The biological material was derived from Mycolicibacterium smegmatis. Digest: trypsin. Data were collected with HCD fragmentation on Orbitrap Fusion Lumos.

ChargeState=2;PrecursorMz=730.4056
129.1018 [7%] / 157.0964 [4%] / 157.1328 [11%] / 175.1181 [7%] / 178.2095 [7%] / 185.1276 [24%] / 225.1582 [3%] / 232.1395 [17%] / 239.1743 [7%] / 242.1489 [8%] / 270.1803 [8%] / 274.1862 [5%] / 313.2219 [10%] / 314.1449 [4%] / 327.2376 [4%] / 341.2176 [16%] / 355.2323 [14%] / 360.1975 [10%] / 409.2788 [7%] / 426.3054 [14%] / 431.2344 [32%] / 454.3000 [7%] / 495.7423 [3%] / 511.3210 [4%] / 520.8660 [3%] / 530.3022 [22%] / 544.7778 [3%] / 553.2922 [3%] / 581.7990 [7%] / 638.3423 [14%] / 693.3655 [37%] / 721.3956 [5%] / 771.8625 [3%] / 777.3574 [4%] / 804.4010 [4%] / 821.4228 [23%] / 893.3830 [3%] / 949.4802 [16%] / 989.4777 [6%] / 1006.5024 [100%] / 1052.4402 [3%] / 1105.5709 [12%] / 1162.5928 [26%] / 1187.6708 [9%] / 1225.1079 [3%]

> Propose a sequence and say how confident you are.
- LALGVGQQYVAQGR (99%)

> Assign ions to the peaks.
175.1181 y1 +R, 232.1395 y2 +G, 360.1975 y3 +Q, 431.2344 y4 +A, 530.3022 y5 +V, 693.3655 y6 +Y, 821.4228 y7 +Q, 949.4802 y8 +Q, 1006.5024 y9 +G, 1105.5709 y10 +V, 553.2922 y10(2+), 1162.5928 y11 +G, 581.7990 y11(2+), 638.3423 y12(2+) +L, 185.1276 b2 +LA, 355.2323 b4 +LG, 454.3000 b5 +V, 511.3210 b6 +G, 804.4010 y7-NH3, 989.4777 y9-NH3, 544.7778 y10-NH3(2+), 157.1328 a2, 327.2376 a4, 426.3054 a5, 721.3956 p-H2O(2+), 129.1018 internal GV-CO, 157.0964 internal GV, 242.1489 internal ALG, 270.1803 internal LGV, 314.1449 internal GQQ, 341.2176 internal ALGV

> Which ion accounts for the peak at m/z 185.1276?
m/z 185.1276: b2, the first 2 residues (LA), charge 1+.

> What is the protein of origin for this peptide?
Acyltransferase plsB1 (MSMEI_4586, I7FQL6), residues 698 to 711.

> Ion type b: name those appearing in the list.
b2, b4, b5 and b6.

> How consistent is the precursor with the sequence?
Since the calculated m/z is 730.4044, the error works out to +1.6 ppm.